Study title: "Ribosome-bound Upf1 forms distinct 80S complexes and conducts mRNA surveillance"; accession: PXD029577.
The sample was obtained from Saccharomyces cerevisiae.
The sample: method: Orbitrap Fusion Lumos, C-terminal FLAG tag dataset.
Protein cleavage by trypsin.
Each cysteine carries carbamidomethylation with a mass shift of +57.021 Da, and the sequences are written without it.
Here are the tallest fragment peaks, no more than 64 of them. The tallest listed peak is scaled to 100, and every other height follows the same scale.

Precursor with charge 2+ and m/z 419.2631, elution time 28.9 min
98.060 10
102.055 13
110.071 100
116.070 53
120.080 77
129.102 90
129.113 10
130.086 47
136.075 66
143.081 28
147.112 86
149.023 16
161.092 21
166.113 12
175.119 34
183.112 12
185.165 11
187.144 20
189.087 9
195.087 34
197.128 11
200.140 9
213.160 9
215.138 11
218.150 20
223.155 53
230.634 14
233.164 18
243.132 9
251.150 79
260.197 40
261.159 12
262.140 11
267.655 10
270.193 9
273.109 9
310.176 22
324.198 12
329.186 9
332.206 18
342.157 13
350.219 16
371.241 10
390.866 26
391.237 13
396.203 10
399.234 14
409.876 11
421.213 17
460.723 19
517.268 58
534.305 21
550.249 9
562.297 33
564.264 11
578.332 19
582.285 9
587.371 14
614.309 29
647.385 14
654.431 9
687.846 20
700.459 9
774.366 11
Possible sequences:
1. HLVIDLK	0.99
Elemental formula: C39H68N10O10
Calculated mass: 836.5120 Da
Matched intensity: 37%
Bonds covered: 5 of 6
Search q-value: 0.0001
Source protein: AP-1 accessory protein LAA1 (LAA1, P39526)
Location: 1046-1052
Observed mass: 836.512 Da
Order taken from the database: I4-D5
Marked peaks: 110.071 -> immonium H | 129.102 -> y1-H2O | 130.086 -> y1-NH3 | 147.112 -> y1 | 223.155 -> a2 | 251.150 -> b2 | 260.197 -> y2 | 332.206 -> b3-H2O | 350.219 -> b3 | 578.332 -> b5 | 587.371 -> y5 | 700.459 -> y6